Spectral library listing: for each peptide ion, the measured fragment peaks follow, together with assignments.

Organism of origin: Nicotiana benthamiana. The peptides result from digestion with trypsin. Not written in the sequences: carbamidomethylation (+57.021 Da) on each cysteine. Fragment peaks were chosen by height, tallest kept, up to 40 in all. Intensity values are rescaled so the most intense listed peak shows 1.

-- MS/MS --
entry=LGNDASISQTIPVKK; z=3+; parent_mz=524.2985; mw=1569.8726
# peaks
	1570.876 -> 1.000 (precursor)
	1457.796 -> 0.833 (y14)
	1400.773 -> 0.544 (y13)
	1298.655 -> 0.045
	900.548 -> 0.219 (y8)
	863.450 -> 0.045
	733.390 -> 0.047
	731.366 -> 0.046
	729.398 -> 0.434 (y14(2+))
	721.398 -> 0.064
	720.883 -> 0.047 (y14-NH3(2+))
	701.314 -> 0.091
	685.460 -> 0.195 (y6)
	673.792 -> 0.050
	654.309 -> 0.050 (b7-NH3)
	645.286 -> 0.043
	644.379 -> 0.086
	612.326 -> 0.044
	609.289 -> 0.050
	603.309 -> 0.047
	587.350 -> 0.083
	586.361 -> 0.086 (y11(2+))
	575.309 -> 0.062
	561.303 -> 0.052
	559.258 -> 0.059
	550.839 -> 0.134 (y10(2+))
	545.248 -> 0.049
	533.268 -> 0.060
	515.282 -> 0.058
	507.821 -> 0.062
	494.237 -> 0.054
	485.740 -> 0.064
	477.210 -> 0.046
	471.324 -> 0.894 (y4)
	454.191 -> 0.054 (b5-NH3)
	446.236 -> 0.043
	407.257 -> 0.062 (y7(2+))
	336.173 -> 0.052
	286.154 -> 0.057
	212.101 -> 0.048
Reliability: 99%

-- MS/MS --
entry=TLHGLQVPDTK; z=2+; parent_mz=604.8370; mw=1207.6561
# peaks
	1208.664 -> 1.000 (precursor)
	994.529 -> 0.208 (y9)
	994.508 -> 0.039
	961.502 -> 0.037 (b9)
	943.493 -> 0.021 (b9-H2O)
	909.467 -> 0.018
	895.441 -> 0.019
	889.520 -> 0.023
	858.466 -> 0.060
	857.480 -> 0.061 (y8)
	835.451 -> 0.019
	760.422 -> 0.018
	750.436 -> 0.045
	749.428 -> 0.023 (b7)
	748.385 -> 0.041
	745.450 -> 0.022
	705.395 -> 0.020
	667.344 -> 0.020
	649.394 -> 0.020
	636.925 -> 0.020
	599.935 -> 0.029
	596.324 -> 0.054 (precursor-NH3(2+))
	595.817 -> 0.031
	595.314 -> 0.025
	570.296 -> 0.025
	559.802 -> 0.027
	559.316 -> 0.024 (y5)
	535.301 -> 0.036
	523.251 -> 0.039
	512.122 -> 0.028
	507.303 -> 0.023
	502.762 -> 0.026
	497.770 -> 0.084 (y9(2+))
	460.234 -> 0.066 (y4)
	442.209 -> 0.024
	410.214 -> 0.037
	404.188 -> 0.027
	374.179 -> 0.030
	352.196 -> 0.020 (b3)
	248.162 -> 0.020 (y2)
Reliability: 99%